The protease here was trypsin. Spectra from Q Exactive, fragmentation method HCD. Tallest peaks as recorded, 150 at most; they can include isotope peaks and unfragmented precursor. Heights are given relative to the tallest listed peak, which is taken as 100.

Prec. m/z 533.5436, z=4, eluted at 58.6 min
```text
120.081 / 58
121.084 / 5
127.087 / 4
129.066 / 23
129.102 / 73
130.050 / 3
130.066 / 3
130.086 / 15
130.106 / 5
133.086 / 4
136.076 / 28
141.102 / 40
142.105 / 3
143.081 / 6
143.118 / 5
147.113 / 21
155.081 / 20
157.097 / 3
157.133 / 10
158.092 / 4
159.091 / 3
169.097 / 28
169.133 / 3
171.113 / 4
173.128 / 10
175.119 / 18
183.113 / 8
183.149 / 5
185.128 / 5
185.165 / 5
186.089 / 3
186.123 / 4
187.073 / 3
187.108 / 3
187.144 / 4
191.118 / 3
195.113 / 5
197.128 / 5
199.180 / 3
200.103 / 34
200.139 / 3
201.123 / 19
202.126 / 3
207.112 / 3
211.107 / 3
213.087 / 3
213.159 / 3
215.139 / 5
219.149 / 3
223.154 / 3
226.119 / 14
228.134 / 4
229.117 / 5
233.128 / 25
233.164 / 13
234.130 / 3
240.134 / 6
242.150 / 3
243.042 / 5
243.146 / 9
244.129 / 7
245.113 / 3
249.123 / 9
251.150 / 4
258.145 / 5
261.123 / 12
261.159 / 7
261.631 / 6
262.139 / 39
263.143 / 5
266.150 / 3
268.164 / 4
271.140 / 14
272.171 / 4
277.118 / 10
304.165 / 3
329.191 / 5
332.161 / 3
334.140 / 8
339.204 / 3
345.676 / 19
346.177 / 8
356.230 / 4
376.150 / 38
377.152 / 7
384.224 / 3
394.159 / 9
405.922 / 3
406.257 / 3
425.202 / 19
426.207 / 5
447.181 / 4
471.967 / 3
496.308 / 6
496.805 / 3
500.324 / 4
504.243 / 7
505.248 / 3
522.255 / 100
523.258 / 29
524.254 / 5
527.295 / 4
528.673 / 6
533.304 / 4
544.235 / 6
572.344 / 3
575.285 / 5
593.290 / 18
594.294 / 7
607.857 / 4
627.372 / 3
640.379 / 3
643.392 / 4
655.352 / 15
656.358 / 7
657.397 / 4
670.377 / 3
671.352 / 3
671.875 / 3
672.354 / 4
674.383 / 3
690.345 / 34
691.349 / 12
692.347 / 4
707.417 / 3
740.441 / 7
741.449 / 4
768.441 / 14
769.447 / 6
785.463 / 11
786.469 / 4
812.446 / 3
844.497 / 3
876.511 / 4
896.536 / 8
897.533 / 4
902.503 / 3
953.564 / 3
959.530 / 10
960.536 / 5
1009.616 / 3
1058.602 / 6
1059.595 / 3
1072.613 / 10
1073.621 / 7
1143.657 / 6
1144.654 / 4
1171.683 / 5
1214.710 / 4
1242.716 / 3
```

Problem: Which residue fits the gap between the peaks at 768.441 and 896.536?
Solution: gap=128.095; residue=lysine (K); residue mass=128.095

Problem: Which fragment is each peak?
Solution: 147.113 y1 +K, 262.139 y2 +D, 425.202 y3 +Y, 522.255 y4 +P, 261.631 y4^2, 593.290 y5 +A, 690.345 y6 +P, 345.676 y6^2, 129.066 b2 +GA, 200.103 b3 +A, 271.140 b4 +A, 384.224 b5 +L, 655.352 b7 +DR, 768.441 b8 +I, 896.536 b9 +K, 1009.616 b10 +L, 671.875 b13^2 +FEG, 129.102 y1-18, 130.086 y1-17, 244.129 y2-18, 245.113 y2-17, 504.243 y4-18, 575.285 y5-18, 496.308 b10-18^2, 243.146 a4, 356.230 a5, 740.441 a8, 141.102 internal PA-28, 143.081 internal AA, 157.097 internal GV, 157.133 internal AL-28, 169.097 internal PA, 169.133 internal VP-28, 185.128 internal AL, 187.073 internal EG, 197.128 internal VP, 201.123 internal LD-28, 229.117 internal LD, 233.128 internal PY-28, 233.164 internal LF-28, 249.123 internal FE-28, 261.123 internal PY, 261.159 internal LF, 266.150 internal PAP, 268.164 internal VPA, 277.118 internal FE, 332.161 internal APY, 334.140 internal FEG, 376.150 internal PYD, 120.081 F immonium, 136.076 Y immonium, 121.084 F immonium 13C, 142.105 internal PA-28 13C, 202.126 internal LD-28 13C, 234.130 internal PY-28 13C, 263.143 y2 13C, 346.177 y6^2 13C, 377.152 internal PYD 13C, 426.207 y3 13C, 496.805 b10-18^2 13C, 505.248 y4-18 13C, 523.258 y4 13C, 594.294 y5 13C, 656.358 b7 13C, 691.349 y6 13C, 692.347 y6 13C2, 741.449 a8 13C, 769.447 b8 13C, 897.533 b9 13C

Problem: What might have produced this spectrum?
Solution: GAAALDRIKLFEGVPAPYDK
Confidence in the match: confident
Alternative assignments: nothing close

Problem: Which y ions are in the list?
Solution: y1, y2, y3, y4, y5 and y6.

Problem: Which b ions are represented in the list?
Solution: b2, b3, b4, b5, b7, b8, b9, b10 and b13.

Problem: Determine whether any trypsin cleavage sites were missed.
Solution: Yes, 2; the enzyme did not cut after R7 and K9.